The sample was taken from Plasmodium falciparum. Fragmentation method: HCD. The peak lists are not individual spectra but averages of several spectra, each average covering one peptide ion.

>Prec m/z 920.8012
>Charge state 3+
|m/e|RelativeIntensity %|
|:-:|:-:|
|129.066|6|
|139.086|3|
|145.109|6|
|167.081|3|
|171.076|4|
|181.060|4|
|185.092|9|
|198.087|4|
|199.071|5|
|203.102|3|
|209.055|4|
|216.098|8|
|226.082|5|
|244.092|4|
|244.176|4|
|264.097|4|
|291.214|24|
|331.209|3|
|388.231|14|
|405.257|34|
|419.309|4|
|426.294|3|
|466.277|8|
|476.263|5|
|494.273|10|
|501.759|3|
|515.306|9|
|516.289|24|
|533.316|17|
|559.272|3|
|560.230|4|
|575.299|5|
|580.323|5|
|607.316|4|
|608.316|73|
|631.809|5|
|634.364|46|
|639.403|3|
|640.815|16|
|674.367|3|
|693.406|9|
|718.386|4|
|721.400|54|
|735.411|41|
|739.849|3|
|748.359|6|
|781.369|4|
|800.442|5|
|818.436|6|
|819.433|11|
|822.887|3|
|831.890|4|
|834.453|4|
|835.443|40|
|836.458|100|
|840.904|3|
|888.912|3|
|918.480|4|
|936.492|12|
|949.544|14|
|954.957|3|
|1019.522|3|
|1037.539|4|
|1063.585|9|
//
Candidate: [iTRAQ4plex]-VSYNLNTTNENTTTNITTTQNK[iTRAQ4plex], firm
Monoisotopic mass: 2759.3817 Da
Explained intensity: 83%
Cleavages seen: 16 of 21
Order not shown by the fragments: N9-T14
Fragment assignments:
145.109  cleaved tag
185.092  internal TT-18
198.087  internal NT-18
203.102  internal TT
216.098  internal NT
226.082  internal NE-18
244.092  internal NE
244.176  b_1
291.214  y_1
331.209  b_2
388.231  y_2-17
405.257  y_2
466.277  a_3
476.263  b_3-18
494.273  b_3
515.306  y_3-18
516.289  y_3-17
533.316  y_3
580.323  a_4
608.316  b_4
634.364  y_4
693.406  a_5
718.386  y_5-17
721.400  b_5
735.411  y_5
819.433  y_6-17
835.443  b_6
836.458  y_6
918.480  b_7-18
936.492  b_7
949.544  y_7
1019.522  b_8-18
1037.539  b_8
1063.585  y_8